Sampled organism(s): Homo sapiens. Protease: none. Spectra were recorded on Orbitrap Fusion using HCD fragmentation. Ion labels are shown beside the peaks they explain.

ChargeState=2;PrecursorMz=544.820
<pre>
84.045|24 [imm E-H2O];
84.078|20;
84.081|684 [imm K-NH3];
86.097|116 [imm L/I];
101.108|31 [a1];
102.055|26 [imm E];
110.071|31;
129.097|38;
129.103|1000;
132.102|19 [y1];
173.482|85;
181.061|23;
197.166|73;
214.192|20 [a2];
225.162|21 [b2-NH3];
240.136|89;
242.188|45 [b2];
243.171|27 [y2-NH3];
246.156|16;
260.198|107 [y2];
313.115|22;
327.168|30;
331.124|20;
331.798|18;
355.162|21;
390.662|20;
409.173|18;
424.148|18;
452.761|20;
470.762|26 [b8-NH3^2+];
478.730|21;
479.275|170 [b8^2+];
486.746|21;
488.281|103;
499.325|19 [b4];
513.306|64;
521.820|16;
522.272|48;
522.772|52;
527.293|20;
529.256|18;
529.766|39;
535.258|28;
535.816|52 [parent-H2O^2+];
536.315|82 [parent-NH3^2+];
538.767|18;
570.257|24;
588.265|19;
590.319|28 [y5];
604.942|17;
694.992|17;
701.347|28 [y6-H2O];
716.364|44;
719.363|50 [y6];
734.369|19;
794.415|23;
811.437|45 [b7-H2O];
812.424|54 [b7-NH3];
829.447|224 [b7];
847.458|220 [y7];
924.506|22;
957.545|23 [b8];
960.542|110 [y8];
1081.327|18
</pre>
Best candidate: KIKENSEKI
Probability correct: 99%
Mods: none | Intensity explained: 50% | Cleavages seen: 6 of 8 | Protein's organism: Homo sapiens | Observed mass: 1087.625 Da | Residues the ladder does not order: N5-E7